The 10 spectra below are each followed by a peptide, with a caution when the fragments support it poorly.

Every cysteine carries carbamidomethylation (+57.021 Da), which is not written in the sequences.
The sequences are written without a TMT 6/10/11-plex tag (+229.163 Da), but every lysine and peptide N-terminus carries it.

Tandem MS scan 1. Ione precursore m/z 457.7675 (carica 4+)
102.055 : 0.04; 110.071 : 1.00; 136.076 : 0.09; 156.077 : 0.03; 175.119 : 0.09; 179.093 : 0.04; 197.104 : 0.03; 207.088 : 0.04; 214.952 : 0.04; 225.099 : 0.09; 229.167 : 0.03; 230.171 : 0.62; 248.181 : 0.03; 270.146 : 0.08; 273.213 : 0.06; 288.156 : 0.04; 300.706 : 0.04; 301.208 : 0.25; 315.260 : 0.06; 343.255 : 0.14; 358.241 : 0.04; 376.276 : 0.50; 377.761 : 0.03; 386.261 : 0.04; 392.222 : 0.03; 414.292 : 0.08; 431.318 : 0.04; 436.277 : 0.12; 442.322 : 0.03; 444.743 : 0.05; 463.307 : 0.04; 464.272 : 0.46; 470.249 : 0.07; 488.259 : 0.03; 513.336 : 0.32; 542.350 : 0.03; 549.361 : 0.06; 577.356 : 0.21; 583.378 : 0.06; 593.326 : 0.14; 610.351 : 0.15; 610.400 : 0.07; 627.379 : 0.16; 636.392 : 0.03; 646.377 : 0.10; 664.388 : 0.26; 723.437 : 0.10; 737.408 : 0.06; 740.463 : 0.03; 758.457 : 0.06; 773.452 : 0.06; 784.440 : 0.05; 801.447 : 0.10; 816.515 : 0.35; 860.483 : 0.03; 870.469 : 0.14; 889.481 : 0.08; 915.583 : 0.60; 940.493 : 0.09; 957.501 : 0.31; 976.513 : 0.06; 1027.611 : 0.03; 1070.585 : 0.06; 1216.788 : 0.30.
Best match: AYISHSSLINHK
Match probability: 99%
Molecular formula: C77[13C]8H136N20[15N]2O22
Theoretical neutral mass: 1827.0409 Da
Precursor mass error: +0.0 ppm
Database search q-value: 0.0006
Protein's organism: Homo sapiens
Identified fragments:
| m/z | ion |
|---|---|
| 376.276 | y(1) |
| 513.336 | y(2) |
| 627.379 | y(3) |
| 740.463 | y(4) |
| 1027.611 | y(7) |
| 301.208 | b(1) |
| 464.272 | b(2) |
| 577.356 | b(3) |
| 664.388 | b(4) |
| 801.447 | b(5) |
| 444.743 | b(6)²⁺ |
| 488.259 | b(7)²⁺ |
| 610.351 | y(3)-NH3 |
| 723.437 | y(4)-NH3 |
| 646.377 | b(4)-H2O |
| 392.222 | b(5)-H2O²⁺ |
| 870.469 | b(6)-H2O |
| 957.501 | b(7)-H2O |
| 1070.585 | b(8)-H2O |
| 273.213 | a(1) |
| 436.277 | a(2) |
| 549.361 | a(3) |
| 636.392 | a(4) |
| 773.452 | a(5) |
| 197.104 | internal SH-CO |
| 207.088 | internal SH-H2O |
| 225.099 | internal SH |
| 270.146 | internal SSL-H2O |
| 288.156 | internal SSL |
| 110.071 | imm. H |
| 136.076 | imm. Y |
| 230.171 | tag ion |

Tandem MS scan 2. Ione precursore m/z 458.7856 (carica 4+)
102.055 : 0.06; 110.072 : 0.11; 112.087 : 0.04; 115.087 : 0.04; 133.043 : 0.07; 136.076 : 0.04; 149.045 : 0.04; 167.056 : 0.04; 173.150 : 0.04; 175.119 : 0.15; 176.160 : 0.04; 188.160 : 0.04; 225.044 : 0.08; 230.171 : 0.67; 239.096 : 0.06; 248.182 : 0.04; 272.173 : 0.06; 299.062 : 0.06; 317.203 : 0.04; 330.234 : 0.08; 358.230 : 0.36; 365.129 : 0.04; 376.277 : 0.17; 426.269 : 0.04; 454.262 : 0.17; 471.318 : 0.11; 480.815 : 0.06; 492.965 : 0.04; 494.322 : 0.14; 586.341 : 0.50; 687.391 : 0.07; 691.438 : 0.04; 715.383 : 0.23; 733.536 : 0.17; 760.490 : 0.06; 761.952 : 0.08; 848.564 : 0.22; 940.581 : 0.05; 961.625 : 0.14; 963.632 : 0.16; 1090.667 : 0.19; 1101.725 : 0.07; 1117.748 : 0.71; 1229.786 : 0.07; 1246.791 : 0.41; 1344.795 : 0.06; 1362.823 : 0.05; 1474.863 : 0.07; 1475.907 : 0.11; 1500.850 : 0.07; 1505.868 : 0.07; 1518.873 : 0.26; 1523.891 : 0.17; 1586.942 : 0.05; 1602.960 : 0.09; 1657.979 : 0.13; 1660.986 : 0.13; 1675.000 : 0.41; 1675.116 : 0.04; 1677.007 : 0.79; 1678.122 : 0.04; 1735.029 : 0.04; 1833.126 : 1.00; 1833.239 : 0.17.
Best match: QIDEIRDKK
Match probability: 99%
Molecular formula: C72[13C]12H145N18[15N]3O23
Theoretical neutral mass: 1831.1136 Da
Precursor mass error: -0.2 ppm
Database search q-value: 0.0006
Protein's organism: Homo sapiens
Identified fragments:
| m/z | ion |
|---|---|
| 376.277 | y(1) |
| 733.536 | y(2) |
| 848.564 | y(3) |
| 1117.748 | y(5) |
| 1246.791 | y(6) |
| 358.230 | b(1) |
| 471.318 | b(2) |
| 586.341 | b(3) |
| 715.383 | b(4) |
| 494.322 | y(4)-NH3²⁺ |
| 1344.795 | y(7)-NH3 |
| 330.234 | a(1) |
| 687.391 | a(4) |
| 102.055 | imm. E |
| 112.087 | imm. R-NH3 |
| 230.171 | tag ion |

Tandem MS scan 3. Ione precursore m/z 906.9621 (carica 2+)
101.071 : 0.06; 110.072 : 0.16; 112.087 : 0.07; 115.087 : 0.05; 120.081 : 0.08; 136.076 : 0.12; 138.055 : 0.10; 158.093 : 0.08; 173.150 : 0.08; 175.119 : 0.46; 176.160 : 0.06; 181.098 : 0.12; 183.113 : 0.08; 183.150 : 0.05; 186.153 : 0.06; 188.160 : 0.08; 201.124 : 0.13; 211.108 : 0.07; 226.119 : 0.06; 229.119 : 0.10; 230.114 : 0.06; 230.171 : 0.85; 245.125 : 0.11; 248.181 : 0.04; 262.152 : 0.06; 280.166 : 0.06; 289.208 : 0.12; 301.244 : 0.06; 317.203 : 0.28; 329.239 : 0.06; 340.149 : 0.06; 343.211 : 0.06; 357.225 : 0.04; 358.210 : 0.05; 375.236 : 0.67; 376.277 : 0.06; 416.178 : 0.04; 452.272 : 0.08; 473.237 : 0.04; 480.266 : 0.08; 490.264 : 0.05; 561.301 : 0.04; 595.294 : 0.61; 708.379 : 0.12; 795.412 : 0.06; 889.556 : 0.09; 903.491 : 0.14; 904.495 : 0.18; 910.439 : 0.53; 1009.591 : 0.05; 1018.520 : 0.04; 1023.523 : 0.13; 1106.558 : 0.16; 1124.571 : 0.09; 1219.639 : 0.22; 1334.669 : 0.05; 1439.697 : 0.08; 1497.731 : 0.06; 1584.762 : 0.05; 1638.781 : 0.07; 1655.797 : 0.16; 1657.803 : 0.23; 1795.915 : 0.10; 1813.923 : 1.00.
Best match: SYDLSDITQADLSR
Match probability: 99%
Molecular formula: C74[13C]4H126N19[15N]O29
Theoretical neutral mass: 1811.9104 Da
Precursor mass error: -0.4 ppm
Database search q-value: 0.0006
Protein's organism: Homo sapiens
Identified fragments:
| m/z | ion |
|---|---|
| 175.119 | y(1) |
| 262.152 | y(2) |
| 375.236 | y(3) |
| 490.264 | y(4) |
| 561.301 | y(5) |
| 903.491 | y(8) |
| 1018.520 | y(9) |
| 317.203 | b(1) |
| 480.266 | b(2) |
| 595.294 | b(3) |
| 708.379 | b(4) |
| 795.412 | b(5) |
| 910.439 | b(6) |
| 1023.523 | b(7) |
| 1124.571 | b(8) |
| 158.093 | y(1)-NH3 |
| 245.125 | y(2)-NH3 |
| 357.225 | y(3)-H2O |
| 358.210 | y(3)-NH3 |
| 473.237 | y(4)-NH3 |
| 1106.558 | b(8)-H2O |
| 289.208 | a(1) |
| 452.272 | a(2) |
| 183.113 | internal LS-H2O |
| 201.124 | internal LS |
| 229.119 | internal DL |
| 230.114 | internal TQ |
| 416.178 | internal TQAD |
| 101.071 | imm. Q |
| 112.087 | imm. R-NH3 |
| 136.076 | imm. Y |
| 230.171 | tag ion |

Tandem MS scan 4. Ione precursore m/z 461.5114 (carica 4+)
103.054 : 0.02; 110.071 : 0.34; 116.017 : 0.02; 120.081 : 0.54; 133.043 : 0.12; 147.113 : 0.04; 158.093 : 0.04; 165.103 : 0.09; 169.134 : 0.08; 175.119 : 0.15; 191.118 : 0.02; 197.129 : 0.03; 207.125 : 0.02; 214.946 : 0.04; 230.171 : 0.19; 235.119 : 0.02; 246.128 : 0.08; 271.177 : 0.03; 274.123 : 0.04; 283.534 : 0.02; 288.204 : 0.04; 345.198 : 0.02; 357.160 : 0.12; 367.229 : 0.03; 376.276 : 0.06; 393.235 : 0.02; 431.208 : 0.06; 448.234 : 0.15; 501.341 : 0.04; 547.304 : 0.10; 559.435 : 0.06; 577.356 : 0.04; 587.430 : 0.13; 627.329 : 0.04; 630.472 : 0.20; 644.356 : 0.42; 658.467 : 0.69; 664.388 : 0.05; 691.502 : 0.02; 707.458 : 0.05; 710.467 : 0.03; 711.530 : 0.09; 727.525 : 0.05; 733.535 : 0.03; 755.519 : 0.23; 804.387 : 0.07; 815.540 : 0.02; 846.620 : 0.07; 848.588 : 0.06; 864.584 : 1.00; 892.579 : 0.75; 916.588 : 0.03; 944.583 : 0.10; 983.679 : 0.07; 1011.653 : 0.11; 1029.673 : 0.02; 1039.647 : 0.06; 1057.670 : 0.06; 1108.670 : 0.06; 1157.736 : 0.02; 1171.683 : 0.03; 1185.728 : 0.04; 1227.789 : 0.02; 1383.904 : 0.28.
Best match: KAPHFCPVCLR
Match probability: 99%
Molecular formula: C77[13C]8H137N21[15N]2O18S2
Theoretical neutral mass: 1842.0162 Da
Precursor mass error: +0.1 ppm
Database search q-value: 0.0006
Protein's organism: Homo sapiens
Identified fragments:
| m/z | ion |
|---|---|
| 175.119 | y(1) |
| 288.204 | y(2) |
| 448.234 | y(3) |
| 547.304 | y(4) |
| 644.356 | y(5) |
| 804.387 | y(6) |
| 587.430 | b(1) |
| 658.467 | b(2) |
| 755.519 | b(3) |
| 892.579 | b(4) |
| 1039.647 | b(5) |
| 158.093 | y(1)-NH3 |
| 271.177 | y(2)-NH3 |
| 431.208 | y(3)-NH3 |
| 627.329 | y(5)-NH3 |
| 559.435 | a(1) |
| 630.472 | a(2) |
| 727.525 | a(3) |
| 864.584 | a(4) |
| 1011.653 | a(5) |
| 169.134 | internal PV-CO |
| 197.129 | internal PV |
| 207.125 | internal PH-CO |
| 235.119 | internal PH |
| 246.128 | internal CL-CO |
| 274.123 | internal CL |
| 357.160 | internal CPV |
| 110.071 | imm. H |
| 120.081 | imm. F |
| 133.043 | imm. C(cam) |
| 230.171 | tag ion |

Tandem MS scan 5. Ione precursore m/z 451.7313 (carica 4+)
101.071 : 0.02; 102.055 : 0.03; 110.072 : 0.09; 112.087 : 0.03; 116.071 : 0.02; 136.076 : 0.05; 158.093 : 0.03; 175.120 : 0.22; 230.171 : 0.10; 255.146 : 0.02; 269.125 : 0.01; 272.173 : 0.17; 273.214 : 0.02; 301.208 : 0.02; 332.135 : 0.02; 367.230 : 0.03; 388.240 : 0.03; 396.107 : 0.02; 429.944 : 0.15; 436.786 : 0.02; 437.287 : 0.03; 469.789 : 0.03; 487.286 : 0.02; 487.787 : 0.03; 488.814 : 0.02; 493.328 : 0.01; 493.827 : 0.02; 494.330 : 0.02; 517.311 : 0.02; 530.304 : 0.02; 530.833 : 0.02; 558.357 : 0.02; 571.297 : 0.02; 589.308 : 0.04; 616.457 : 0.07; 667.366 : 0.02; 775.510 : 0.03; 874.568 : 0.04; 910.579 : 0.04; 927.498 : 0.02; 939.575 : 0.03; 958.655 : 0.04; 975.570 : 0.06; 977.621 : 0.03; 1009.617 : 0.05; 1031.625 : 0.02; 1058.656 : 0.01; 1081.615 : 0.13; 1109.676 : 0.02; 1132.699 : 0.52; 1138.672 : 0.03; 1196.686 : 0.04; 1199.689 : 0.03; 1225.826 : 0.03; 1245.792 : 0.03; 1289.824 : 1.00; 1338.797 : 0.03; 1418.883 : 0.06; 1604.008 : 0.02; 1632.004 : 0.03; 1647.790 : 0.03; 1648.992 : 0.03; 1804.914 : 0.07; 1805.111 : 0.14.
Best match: ALEREEEEERER
Match probability: 90%
Molecular formula: C70[13C]4H123N22[15N]O29
Theoretical neutral mass: 1802.8962 Da
Precursor mass error: -0.0 ppm
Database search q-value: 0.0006
Protein's organism: Homo sapiens
Identified fragments:
| m/z | ion |
|---|---|
| 175.120 | y(1) |
| 589.308 | y(4) |
| 301.208 | b(1) |
| 158.093 | y(1)-NH3 |
| 571.297 | y(4)-H2O |
| 273.214 | a(1) |
| 102.055 | imm. E |
| 112.087 | imm. R-NH3 |
| 230.171 | tag ion |

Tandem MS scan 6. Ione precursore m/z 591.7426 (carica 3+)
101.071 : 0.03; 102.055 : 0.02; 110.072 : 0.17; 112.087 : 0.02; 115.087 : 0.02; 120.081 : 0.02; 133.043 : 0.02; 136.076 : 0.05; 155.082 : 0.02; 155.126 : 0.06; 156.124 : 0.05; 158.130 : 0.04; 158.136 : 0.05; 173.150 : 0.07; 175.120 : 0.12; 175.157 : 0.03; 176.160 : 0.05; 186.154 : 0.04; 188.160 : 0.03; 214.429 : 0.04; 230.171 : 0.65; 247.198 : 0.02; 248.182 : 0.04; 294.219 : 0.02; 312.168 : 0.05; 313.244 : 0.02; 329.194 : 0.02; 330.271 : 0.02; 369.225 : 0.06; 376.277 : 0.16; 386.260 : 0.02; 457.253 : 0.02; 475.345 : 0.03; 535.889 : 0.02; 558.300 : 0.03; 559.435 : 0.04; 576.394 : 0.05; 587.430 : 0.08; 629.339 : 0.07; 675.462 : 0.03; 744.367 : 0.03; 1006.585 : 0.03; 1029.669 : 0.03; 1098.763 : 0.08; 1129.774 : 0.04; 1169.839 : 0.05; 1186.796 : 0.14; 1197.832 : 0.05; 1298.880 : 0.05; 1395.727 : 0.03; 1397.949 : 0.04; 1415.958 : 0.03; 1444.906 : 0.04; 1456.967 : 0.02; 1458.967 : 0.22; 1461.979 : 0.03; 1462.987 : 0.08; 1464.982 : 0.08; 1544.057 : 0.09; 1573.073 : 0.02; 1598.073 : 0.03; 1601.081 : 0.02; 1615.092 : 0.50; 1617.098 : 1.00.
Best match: KGPKVTVK
Match probability: 99%
Molecular formula: C71[13C]16H153N15[15N]4O18
Theoretical neutral mass: 1772.2059 Da
Precursor mass error: +0.0 ppm
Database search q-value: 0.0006
Protein's organism: Homo sapiens
Identified fragments:
| m/z | ion |
|---|---|
| 376.277 | y(1) |
| 475.345 | y(2) |
| 576.394 | y(3) |
| 675.462 | y(4) |
| 1129.774 | y(6) |
| 1186.796 | y(7) |
| 587.430 | b(1) |
| 294.219 | b(1)²⁺ |
| 1098.763 | b(4) |
| 1197.832 | b(5) |
| 1298.880 | b(6) |
| 1397.949 | b(7) |
| 559.435 | a(1) |
| 1169.839 | a(5) |
| 230.171 | tag ion |

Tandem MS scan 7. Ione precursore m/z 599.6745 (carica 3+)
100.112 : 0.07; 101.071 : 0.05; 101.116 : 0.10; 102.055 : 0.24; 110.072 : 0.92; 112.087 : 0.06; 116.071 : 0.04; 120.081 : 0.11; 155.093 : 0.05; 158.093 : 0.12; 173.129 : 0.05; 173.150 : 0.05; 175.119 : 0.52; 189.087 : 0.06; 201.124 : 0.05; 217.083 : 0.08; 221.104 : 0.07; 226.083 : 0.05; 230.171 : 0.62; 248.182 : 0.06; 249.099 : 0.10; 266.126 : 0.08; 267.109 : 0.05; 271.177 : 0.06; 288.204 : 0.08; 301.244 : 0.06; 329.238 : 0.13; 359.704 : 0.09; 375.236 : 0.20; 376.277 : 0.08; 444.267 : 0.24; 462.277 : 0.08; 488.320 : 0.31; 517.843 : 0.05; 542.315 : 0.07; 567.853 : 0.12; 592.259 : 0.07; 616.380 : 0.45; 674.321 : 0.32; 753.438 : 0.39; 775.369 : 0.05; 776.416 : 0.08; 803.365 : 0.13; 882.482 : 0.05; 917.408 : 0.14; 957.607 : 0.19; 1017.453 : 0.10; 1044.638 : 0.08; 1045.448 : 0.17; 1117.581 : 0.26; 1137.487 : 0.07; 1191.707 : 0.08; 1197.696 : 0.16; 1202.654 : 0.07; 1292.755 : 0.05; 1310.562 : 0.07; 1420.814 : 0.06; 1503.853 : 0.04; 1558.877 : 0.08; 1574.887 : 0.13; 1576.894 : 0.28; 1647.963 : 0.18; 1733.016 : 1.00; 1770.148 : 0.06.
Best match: M[Oxidation]QTFSPAGSKLR
Match probability: 90%
Molecular formula: C73[13C]8H135N19[15N]2O22S
Theoretical neutral mass: 1796.0020 Da
Precursor mass error: -0.2 ppm
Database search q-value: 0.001
Protein's organism: Homo sapiens
Identified fragments:
| m/z | ion |
|---|---|
| 175.119 | y(1) |
| 288.204 | y(2) |
| 957.607 | y(7) |
| 1044.638 | y(8) |
| 1191.707 | y(9) |
| 1292.755 | y(10) |
| 1420.814 | y(11) |
| 158.093 | y(1)-NH3 |
| 271.177 | y(2)-NH3 |
| 542.315 | b(3)-CH4SO |
| 776.416 | b(5)-CH4SO |
| 101.071 | imm. Q |
| 112.087 | imm. R-NH3 |
| 120.081 | imm. F |
| 230.171 | tag ion |

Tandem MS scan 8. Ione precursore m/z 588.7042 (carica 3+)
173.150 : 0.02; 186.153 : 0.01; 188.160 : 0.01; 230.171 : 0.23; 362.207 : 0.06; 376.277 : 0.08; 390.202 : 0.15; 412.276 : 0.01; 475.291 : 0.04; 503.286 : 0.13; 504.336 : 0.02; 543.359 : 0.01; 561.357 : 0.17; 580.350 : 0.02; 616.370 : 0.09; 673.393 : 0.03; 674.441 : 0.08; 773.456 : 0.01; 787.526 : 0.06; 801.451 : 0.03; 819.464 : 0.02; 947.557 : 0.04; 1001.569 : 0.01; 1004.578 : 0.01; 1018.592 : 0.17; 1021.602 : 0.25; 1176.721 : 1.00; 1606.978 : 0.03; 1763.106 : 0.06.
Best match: YSGGPQIVKK
Match probability: 60%
Identified fragments:
| m/z | ion |
|---|---|
| 376.277 | y(1) |
| 230.171 | tag ion |

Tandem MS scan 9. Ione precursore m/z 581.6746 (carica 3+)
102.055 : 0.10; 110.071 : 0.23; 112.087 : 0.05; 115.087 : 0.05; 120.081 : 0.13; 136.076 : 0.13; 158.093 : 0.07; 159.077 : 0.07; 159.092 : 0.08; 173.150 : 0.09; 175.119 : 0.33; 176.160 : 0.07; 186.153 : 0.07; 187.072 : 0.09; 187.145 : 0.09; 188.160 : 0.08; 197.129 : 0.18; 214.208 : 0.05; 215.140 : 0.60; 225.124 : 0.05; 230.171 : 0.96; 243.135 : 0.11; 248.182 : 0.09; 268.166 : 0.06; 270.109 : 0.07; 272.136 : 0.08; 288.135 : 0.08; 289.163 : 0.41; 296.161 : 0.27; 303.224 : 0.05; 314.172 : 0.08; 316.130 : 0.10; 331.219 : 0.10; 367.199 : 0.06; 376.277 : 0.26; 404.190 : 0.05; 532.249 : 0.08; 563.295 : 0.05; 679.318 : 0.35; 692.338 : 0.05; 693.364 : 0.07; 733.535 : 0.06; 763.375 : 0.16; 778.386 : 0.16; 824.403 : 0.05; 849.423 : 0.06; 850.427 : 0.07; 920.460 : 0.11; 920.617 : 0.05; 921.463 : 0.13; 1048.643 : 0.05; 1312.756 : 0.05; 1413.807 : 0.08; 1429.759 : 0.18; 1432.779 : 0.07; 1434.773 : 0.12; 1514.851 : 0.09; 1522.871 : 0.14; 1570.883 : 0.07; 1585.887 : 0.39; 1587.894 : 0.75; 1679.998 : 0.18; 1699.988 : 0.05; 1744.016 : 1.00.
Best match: TTSSSMWKK
Match probability: 90%
Molecular formula: C69[13C]12H134N15[15N]3O21S
Theoretical neutral mass: 1742.0005 Da
Precursor mass error: +0.8 ppm
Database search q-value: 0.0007
Protein's organism: Homo sapiens
Identified fragments:
| m/z | ion |
|---|---|
| 376.277 | y(1) |
| 733.535 | y(2) |
| 331.219 | b(1) |
| 693.364 | b(5) |
| 824.403 | b(6) |
| 303.224 | a(1) |
| 159.092 | imm. W |
| 230.171 | tag ion |

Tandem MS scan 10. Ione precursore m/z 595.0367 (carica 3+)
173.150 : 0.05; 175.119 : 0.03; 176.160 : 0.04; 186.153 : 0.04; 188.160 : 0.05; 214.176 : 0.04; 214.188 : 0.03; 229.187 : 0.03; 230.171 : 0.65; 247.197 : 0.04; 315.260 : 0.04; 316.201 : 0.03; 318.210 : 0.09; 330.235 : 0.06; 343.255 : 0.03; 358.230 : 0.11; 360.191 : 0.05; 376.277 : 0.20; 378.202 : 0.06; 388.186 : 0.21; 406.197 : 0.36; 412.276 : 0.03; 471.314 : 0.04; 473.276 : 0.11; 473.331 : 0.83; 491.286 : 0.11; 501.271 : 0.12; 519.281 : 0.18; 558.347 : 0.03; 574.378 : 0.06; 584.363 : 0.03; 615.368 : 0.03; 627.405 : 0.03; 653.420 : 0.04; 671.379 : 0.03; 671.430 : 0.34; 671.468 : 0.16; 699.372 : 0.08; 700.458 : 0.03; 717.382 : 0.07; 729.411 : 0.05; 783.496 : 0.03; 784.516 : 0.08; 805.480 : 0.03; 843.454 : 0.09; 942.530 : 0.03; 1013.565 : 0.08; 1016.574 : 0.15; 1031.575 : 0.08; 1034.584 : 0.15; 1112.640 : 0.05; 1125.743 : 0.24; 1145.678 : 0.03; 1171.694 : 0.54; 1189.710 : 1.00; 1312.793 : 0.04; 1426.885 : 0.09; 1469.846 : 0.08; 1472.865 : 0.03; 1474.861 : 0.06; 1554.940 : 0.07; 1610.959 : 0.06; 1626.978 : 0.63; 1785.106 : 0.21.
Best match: QLSGNNIRPVVK
Match probability: 90%
Molecular formula: C73[13C]8H141N21[15N]2O21
Theoretical neutral mass: 1782.0881 Da
Precursor mass error: +0.1 ppm
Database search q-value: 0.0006
Protein's organism: Homo sapiens
Identified fragments:
| m/z | ion |
|---|---|
| 376.277 | y(1) |
| 671.468 | y(4) |
| 1312.793 | y(10) |
| 358.230 | b(1) |
| 471.314 | b(2) |
| 558.347 | b(3) |
| 615.368 | b(4) |
| 729.411 | b(5) |
| 843.454 | b(6) |
| 1112.640 | b(8) |
| 330.235 | a(1) |
| 230.171 | tag ion |

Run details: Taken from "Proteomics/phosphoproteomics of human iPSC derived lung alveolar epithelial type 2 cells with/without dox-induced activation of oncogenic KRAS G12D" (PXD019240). In terms of species, the sample is from Homo sapiens. Proteins were digested with trypsin. Instrument for these spectra: Q Exactive HF-X. Processing: isotope clusters collapsed and converted to charge 1; other peaks left as measured.